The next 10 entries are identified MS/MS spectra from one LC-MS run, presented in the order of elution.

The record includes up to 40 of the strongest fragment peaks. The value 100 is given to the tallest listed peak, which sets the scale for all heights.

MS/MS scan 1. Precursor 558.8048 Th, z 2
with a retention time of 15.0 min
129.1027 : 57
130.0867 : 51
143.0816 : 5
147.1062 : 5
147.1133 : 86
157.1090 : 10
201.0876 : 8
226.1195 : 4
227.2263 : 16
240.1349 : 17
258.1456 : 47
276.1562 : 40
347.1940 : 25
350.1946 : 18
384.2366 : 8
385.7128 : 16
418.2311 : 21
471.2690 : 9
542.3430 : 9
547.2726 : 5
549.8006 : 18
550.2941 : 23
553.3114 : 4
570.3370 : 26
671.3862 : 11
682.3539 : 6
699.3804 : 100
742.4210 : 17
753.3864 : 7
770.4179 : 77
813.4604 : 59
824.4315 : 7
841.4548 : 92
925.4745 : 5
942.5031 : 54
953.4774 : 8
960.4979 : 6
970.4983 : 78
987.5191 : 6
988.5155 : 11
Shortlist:
* RQVSVEAAEK | 99%
PTMs: none
Order not shown by the fragments: Q2-V3
Ions assigned: [(699.3804, "b6"), (841.4548, "b8"), (147.1133, "y1"), (970.4983, "b9"), (770.4179, "b7"), (813.4604, "a8"), (129.1027, "y1-H2O"), (942.5031, "a9"), (130.0867, "y1-NH3"), (258.1456, "y2-H2O"), (276.1562, "y2"), (570.3370, "b5"), (347.1940, "y3"), (550.2941, "precursor-NH3++"), (418.2311, "y4"), (549.8006, "precursor-H2O++"), (350.1946, "b6++"), (742.4210, "a7"), (385.7128, "b7++"), (671.3862, "a6"), (471.2690, "b4"), (542.3430, "a5"), (201.0876, "internal EA"), (953.4774, "b9-NH3"), (384.2366, "b3"), (753.3864, "b7-NH3"), (824.4315, "b8-NH3"), (960.4979, "y9"), (682.3539, "b6-NH3"), (547.2726, "y5"), (143.0816, "internal AA"), (553.3114, "b5-NH3")]

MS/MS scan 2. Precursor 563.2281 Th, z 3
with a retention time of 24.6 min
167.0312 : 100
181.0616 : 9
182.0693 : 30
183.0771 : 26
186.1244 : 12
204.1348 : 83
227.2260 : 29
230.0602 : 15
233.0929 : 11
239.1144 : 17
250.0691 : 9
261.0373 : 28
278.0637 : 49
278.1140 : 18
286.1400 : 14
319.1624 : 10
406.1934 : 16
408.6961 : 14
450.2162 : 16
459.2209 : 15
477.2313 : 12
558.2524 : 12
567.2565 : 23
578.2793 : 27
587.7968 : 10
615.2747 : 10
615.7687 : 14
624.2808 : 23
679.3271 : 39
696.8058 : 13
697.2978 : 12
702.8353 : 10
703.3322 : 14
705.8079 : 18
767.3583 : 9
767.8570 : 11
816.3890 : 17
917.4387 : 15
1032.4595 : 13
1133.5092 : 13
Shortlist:
* C[+45.9877]QYNTDTHTTASDGK | 90%
Ions assigned: [(204.1348, "y2"), (278.0637, "b2"), (679.3271, "y7"), (261.0373, "b2-NH3"), (578.2793, "y6"), (567.2565, "y11++"), (624.2808, "y12++"), (278.1140, "internal YN"), (705.8079, "y13++"), (239.1144, "internal TH"), (816.3890, "y8"), (406.1934, "y4"), (450.2162, "y9-H2O++"), (917.4387, "y9"), (459.2209, "y9++"), (408.6961, "y8++"), (615.7687, "y12-NH3++"), (1133.5092, "y11"), (1032.4595, "y10"), (696.8058, "y13-H2O++"), (558.2524, "y11-H2O++"), (477.2313, "y5"), (186.1244, "y2-H2O"), (697.2978, "y13-NH3++"), (319.1624, "y3"), (615.2747, "y12-H2O++"), (250.0691, "a2")]

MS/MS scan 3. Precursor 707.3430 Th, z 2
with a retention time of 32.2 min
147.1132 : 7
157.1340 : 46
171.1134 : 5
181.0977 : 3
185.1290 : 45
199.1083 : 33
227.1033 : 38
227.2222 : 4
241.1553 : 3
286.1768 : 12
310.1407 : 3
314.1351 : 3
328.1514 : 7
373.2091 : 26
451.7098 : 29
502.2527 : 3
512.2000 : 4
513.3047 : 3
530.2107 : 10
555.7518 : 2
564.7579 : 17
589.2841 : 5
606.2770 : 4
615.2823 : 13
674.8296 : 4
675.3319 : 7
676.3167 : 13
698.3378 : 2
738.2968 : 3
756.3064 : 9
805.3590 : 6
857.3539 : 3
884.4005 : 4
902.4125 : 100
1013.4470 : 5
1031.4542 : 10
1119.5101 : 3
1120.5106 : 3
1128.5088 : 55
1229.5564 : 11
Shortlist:
* AITPEPESSEPEK | 99%
PTMs: none
Order not shown by the fragments: A1-I2, P11-E12
Ions assigned: [(902.4125, "y8"), (1128.5088, "y10"), (157.1340, "a2"), (185.1290, "b2"), (227.1033, "internal PE"), (199.1083, "internal TP"), (451.7098, "y8++"), (373.2091, "y3"), (564.7579, "y10++"), (676.3167, "y6"), (615.2823, "y11++"), (286.1768, "b3"), (1229.5564, "y11"), (1031.4542, "y9"), (530.2107, "internal PESSE"), (328.1514, "internal TPE"), (147.1132, "y1"), (805.3590, "y7"), (171.1134, "internal TP-CO"), (589.2841, "y5"), (1013.4470, "y9-H2O"), (884.4005, "y8-H2O"), (606.2770, "y11-H2O++"), (181.0977, "internal TP-H2O"), (314.1351, "internal PES"), (310.1407, "internal TPE-H2O"), (502.2527, "y4"), (1120.5106, "b11-H2O"), (698.3378, "precursor-H2O++"), (555.7518, "y10-H2O++")]

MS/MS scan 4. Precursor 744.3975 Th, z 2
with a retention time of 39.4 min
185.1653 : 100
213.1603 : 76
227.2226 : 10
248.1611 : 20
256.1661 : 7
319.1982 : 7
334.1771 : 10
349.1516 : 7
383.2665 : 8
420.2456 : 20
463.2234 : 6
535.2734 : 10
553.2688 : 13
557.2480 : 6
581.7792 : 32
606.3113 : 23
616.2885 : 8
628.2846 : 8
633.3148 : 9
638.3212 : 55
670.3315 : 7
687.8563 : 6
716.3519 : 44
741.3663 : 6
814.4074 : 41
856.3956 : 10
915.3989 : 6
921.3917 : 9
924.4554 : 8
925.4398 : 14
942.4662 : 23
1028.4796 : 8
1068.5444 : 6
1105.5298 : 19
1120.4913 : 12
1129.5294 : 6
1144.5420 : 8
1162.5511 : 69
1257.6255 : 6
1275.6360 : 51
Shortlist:
* LVIGYQAHADTATK | 99%
PTMs: none
Order not shown by the fragments: A7-H8, T13-K14
Ions assigned: [(185.1653, "a2"), (213.1603, "b2"), (1162.5511, "y11"), (638.3212, "y12++"), (1275.6360, "y12"), (814.4074, "y8"), (581.7792, "y11++"), (942.4662, "y9"), (606.3113, "y6"), (420.2456, "y4"), (248.1611, "y2"), (1105.5298, "y10"), (925.4398, "y9-NH3"), (553.2688, "y10++"), (535.2734, "y5"), (334.1771, "internal IGY"), (383.2665, "b4"), (1144.5420, "y11-H2O"), (924.4554, "y9-H2O"), (349.1516, "internal GYQ"), (319.1982, "y3"), (1257.6255, "y12-H2O"), (1068.5444, "b10"), (687.8563, "y13++"), (463.2234, "y9-NH3++")]

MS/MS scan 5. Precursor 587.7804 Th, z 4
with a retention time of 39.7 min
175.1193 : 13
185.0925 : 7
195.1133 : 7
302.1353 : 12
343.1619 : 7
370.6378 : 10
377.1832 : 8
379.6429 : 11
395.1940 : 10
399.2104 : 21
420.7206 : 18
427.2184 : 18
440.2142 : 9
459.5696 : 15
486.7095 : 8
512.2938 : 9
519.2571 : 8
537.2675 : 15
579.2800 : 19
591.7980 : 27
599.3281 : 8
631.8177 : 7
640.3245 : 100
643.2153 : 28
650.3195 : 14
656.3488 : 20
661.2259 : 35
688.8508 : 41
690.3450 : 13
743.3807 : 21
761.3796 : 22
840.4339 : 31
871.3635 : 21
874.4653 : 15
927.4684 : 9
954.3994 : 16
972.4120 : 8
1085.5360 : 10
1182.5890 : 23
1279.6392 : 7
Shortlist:
* M[Oxidation]DHSSSPLTPPPSASPSGSLSHR | 99%
PTMs: oxidation on M1
Order not shown by the fragments: M1-S6, S13-A14, S21-H22
Ions assigned: [(640.3245, "y13++"), (688.8508, "y14++"), (661.2259, "b6"), (840.4339, "y8"), (643.2153, "b6-H2O"), (591.7980, "y12++"), (1182.5890, "y12"), (871.3635, "b8"), (399.2104, "y3"), (743.3807, "y7"), (656.3488, "y6"), (420.7206, "y8++"), (427.2184, "y13+++"), (954.3994, "b9-H2O"), (459.5696, "y14+++"), (537.2675, "internal PPPSAS"), (175.1193, "y1"), (379.6429, "b7++"), (1085.5360, "y11"), (370.6378, "b7-H2O++"), (927.4684, "y9"), (512.2938, "y4"), (440.2142, "internal PPSAS"), (599.3281, "y5"), (972.4120, "b9"), (486.7095, "b9++"), (185.0925, "internal SP"), (1279.6392, "y13"), (343.1619, "internal PSAS"), (195.1133, "internal PP")]

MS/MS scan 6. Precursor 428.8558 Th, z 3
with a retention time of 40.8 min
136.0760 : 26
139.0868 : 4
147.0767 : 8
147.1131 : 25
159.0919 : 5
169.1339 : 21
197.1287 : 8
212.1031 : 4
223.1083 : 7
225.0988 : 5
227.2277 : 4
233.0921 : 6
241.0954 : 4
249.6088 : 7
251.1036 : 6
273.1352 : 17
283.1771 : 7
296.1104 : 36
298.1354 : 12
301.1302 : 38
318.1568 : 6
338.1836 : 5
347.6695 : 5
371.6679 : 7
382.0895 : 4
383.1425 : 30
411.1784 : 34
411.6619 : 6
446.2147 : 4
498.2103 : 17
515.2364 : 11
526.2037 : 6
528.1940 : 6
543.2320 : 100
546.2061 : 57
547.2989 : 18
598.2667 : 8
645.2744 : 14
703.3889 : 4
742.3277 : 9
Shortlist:
* HYQNPVYSC[+45.9877]K | 90%
Ions assigned: [(543.2320, "b4"), (546.2061, "y4"), (301.1302, "b2"), (296.1104, "y2"), (411.1784, "b3-H2O"), (383.1425, "y3"), (136.0760, "imm(Y)"), (147.1131, "y1"), (169.1339, "internal PV-CO"), (273.1352, "a2"), (645.2744, "y5"), (515.2364, "a4"), (742.3277, "y6"), (197.1287, "internal PV"), (371.6679, "y6++"), (223.1083, "internal YS-CO"), (233.0921, "internal YS-H2O"), (526.2037, "b4-NH3"), (528.1940, "y4-H2O"), (251.1036, "internal YS"), (212.1031, "internal NP")]

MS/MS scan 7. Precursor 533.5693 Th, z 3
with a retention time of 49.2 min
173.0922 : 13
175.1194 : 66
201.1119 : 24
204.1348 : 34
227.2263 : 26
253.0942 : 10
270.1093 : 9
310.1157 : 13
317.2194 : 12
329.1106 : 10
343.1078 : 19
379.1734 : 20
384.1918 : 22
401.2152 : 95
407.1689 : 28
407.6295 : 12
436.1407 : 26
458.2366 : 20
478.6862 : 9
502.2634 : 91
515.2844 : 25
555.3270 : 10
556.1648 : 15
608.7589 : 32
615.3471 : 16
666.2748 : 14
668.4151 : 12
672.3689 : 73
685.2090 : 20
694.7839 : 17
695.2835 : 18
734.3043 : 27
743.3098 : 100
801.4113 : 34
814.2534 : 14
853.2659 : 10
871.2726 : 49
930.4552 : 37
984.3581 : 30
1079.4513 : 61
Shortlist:
* IPGDHC[+45.9877]EEGITPER | 90%
Ions assigned: [(743.3098, "y13++"), (401.2152, "y3"), (502.2634, "y4"), (672.3689, "y6"), (175.1194, "y1"), (1079.4513, "y9"), (930.4552, "y8"), (801.4113, "y7"), (608.7589, "y10++"), (984.3581, "b9"), (407.1689, "internal PGDH"), (734.3043, "y13-H2O++"), (201.1119, "y3++"), (384.1918, "y3-NH3"), (685.2090, "internal PGDHC[+45.9877]E"), (695.2835, "y12++ isotope"), (694.7839, "y12++"), (615.3471, "y5"), (556.1648, "internal PGDHC[+45.9877]"), (666.2748, "y11++"), (310.1157, "internal GDH"), (253.0942, "internal DH"), (270.1093, "internal PGD")]

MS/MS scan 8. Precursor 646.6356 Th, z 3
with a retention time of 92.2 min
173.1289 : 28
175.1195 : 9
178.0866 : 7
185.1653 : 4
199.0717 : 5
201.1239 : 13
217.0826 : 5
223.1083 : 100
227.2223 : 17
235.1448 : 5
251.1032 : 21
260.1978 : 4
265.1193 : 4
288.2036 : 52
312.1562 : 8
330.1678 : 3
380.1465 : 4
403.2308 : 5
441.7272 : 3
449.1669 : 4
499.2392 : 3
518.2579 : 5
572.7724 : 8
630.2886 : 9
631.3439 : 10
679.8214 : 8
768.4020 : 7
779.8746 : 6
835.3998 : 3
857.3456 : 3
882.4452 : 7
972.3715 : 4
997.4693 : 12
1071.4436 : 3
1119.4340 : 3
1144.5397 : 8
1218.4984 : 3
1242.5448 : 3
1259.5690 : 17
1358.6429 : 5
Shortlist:
* SYESLVDFDNHLDDLR | 99%
PTMs: none
Order not shown by the fragments: S1-Y2, S4-L5
Ions assigned: [(223.1083, "a2"), (288.2036, "y2"), (173.1289, "internal SL-CO"), (251.1032, "b2"), (1259.5690, "y10"), (201.1239, "internal SL"), (997.4693, "y8"), (631.3439, "y5"), (175.1195, "y1"), (630.2886, "y10++"), (1144.5397, "y9"), (312.1562, "internal ESL-H2O"), (572.7724, "y9++"), (679.8214, "y11++"), (768.4020, "y6"), (882.4452, "y7"), (779.8746, "y13++"), (403.2308, "y3"), (199.0717, "internal ES-H2O"), (217.0826, "internal ES"), (518.2579, "y4"), (1358.6429, "y11"), (449.1669, "b4-H2O"), (380.1465, "b3"), (441.7272, "y7++"), (835.3998, "y14-H2O++"), (499.2392, "y8++"), (1242.5448, "y10-NH3"), (330.1678, "internal ESL")]

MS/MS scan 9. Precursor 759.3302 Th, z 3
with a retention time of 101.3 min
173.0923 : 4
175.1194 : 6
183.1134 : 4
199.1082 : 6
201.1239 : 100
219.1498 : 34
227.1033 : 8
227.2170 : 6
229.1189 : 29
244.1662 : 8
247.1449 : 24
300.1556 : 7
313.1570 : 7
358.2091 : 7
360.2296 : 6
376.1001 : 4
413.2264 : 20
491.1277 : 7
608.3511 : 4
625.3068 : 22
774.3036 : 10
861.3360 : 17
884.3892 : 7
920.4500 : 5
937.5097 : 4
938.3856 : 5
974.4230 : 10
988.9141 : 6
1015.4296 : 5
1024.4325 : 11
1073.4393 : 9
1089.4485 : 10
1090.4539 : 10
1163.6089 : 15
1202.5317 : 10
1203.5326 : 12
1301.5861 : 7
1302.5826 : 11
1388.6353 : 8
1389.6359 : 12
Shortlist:
* FVLC[+45.9877]PEC[+45.9877]DNPETDLHINPK | 90%
Ions assigned: [(219.1498, "a2"), (247.1449, "b2"), (1163.6089, "y10"), (244.1662, "y2"), (358.2091, "y3"), (491.1277, "internal PEC[+45.9877]D"), (884.3892, "y15++"), (360.2296, "b3"), (1015.4296, "y17++"), (376.1001, "internal C[+45.9877]PE"), (608.3511, "y5"), (937.5097, "y8")]

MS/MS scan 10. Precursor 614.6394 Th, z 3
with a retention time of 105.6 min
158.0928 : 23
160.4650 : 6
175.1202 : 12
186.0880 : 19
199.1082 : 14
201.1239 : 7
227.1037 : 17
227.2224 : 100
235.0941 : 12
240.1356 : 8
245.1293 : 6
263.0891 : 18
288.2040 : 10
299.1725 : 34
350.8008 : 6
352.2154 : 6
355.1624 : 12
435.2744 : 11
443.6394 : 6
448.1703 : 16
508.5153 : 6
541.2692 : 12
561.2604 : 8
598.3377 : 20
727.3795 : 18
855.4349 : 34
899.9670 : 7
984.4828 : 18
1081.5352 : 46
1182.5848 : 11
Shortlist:
* NALC[+45.9877]IVTPEQEYFIR | 90%
Ions assigned: [(1081.5352, "y8"), (855.4349, "y6"), (299.1725, "b3"), (158.0928, "a2"), (598.3377, "y4"), (186.0880, "b2"), (727.3795, "y5"), (263.0891, "internal LC[+45.9877]"), (984.4828, "y7"), (227.1037, "internal PE"), (448.1703, "b4"), (199.1082, "internal TP"), (541.2692, "y8++"), (175.1202, "y1"), (355.1624, "internal PEQ"), (235.0941, "internal LC[+45.9877]-CO"), (435.2744, "y3"), (1182.5848, "y9"), (288.2040, "y2"), (561.2604, "b5"), (201.1239, "internal VT")]

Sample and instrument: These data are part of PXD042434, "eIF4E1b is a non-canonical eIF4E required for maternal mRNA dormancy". This one is from Danio rerio. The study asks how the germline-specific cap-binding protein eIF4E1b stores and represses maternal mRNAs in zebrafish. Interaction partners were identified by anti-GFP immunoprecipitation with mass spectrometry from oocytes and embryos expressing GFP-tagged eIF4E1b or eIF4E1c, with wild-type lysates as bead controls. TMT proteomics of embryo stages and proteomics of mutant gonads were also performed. The peptides come from proteins digested with trypsin. Fragmentation = HCD.